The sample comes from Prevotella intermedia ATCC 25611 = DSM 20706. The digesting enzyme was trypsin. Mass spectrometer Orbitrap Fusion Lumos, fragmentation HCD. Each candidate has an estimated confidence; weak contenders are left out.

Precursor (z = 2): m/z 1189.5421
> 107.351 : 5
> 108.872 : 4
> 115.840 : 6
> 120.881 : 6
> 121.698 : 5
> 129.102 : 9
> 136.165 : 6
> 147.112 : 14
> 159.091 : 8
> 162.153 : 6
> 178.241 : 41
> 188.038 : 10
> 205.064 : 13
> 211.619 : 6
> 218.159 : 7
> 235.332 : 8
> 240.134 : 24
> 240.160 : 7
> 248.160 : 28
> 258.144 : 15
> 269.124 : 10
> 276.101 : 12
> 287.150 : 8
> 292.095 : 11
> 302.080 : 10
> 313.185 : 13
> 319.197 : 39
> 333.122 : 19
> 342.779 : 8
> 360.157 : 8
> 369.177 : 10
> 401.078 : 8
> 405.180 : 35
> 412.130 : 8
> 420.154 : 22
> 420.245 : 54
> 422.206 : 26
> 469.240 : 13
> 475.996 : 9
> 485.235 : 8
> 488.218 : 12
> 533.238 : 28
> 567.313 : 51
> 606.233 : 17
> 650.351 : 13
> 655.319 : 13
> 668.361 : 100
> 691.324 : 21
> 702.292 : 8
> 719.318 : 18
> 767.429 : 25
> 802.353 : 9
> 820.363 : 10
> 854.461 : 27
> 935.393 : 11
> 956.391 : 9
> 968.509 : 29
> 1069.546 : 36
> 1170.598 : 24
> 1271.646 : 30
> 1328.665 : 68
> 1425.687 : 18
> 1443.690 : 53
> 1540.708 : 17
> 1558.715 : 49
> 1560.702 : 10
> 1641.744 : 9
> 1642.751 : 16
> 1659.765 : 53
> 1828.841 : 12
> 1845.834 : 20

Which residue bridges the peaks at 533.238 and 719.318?
The distance between the peaks is 186.080, which fits the residue mass of tryptophan (W), 186.079.

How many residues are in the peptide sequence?
It contains 22 residues.

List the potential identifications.
LSGM[+15.9949]QWTDN[+0.9840]GTTTNSVTFTATK
Assignment confidence: firm

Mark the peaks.
y1-H2O+ (129.102) | y1+ (147.112) | Imm-W (159.091) | internal GM[+15.9949] (205.064) | b3-H2O+ (240.134) | y2+ (248.160) | b3+ (258.144) | internal M[+15.9949]Q (276.101) | internal SGM[+15.9949] (292.095) | y3+ (319.197) | internal GM[+15.9949]Q (333.122) | b4+ (405.180) | internal SGM[+15.9949]Q (420.154) | y4+ (420.245) | b5-CH4SO+ (469.240) | b5+ (533.238) | y5+ (567.313) | y6-H2O+ (650.351) | b6-CH4SO+ (655.319) | y6+ (668.361) | a6+ (691.324) | b6-NH3+ (702.292) | b6+ (719.318) | y7+ (767.429) | b7-H2O+ (802.353) | b7+ (820.363) | y8+ (854.461) | b8+ (935.393) | y9+ (968.509) | y10+ (1069.546) | y11+ (1170.598) | y12+ (1271.646) | y13+ (1328.665) | y14-H2O+ (1425.687) | y14+ (1443.690) | y15-H2O+ (1540.708) | y15+ (1558.715) | y16-H2O+ (1641.744) | y16-NH3+ (1642.751) | y16+ (1659.765) | y17+ (1845.834)

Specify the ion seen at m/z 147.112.
Peak at m/z 147.112, assigned y1+: the last residue (K), charge 1+.

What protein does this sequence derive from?
Uncharacterized protein (CTM58_12535, A0A2M8TRF0), residues 120 to 141.